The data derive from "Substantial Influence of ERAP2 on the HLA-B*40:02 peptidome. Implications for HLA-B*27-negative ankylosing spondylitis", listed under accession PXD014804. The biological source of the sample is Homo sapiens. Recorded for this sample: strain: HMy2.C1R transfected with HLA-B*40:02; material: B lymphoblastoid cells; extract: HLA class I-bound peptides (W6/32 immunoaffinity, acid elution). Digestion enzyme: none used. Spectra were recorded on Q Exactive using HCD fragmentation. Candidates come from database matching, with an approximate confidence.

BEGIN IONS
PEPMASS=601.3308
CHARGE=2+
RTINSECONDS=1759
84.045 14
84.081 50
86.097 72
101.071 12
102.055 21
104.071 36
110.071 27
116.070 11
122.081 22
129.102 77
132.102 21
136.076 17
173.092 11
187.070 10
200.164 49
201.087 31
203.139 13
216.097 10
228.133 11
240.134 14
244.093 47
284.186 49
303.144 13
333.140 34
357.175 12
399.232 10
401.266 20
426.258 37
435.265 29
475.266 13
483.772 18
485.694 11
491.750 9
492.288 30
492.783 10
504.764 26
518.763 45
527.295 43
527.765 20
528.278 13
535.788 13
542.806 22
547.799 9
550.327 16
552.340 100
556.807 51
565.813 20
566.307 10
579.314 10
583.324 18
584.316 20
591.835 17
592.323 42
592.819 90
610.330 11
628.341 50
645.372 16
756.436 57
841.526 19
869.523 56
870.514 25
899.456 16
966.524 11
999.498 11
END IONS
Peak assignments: y3 +NEA = 333.140; b3 +REL = 399.232; b4 +Q = 527.295; b5 +T = 628.341; b6 +K = 756.436; b7 +I = 869.523; b7++ = 435.265; b8++ +N = 492.288; b9++ +E = 556.807; y2-H2O = 201.087; b5-H2O = 610.330; b7-H2O++ = 426.258; b8-NH3++ = 483.772; b9-H2O++ = 547.799; a7 = 841.526; prec-H2O++ = 592.323; prec-NH3++ = 592.819; INE internal = 357.175; imm E-H2O = 84.045; imm K-NH3 = 84.081; imm L/I = 86.097; imm Q = 101.071; imm E = 102.055
Candidate sequences:
1. RELQTKINEA | 0.99
Chemical formula: C50H88N16O18; Matched intensity: 46%; Protein: RNA transcription, translation and transport factor protein (RTRAF, Q9Y224); Location: 213-222; Precursor neutral mass: 1200.647 Da; Order not shown by the fragments: R1-L3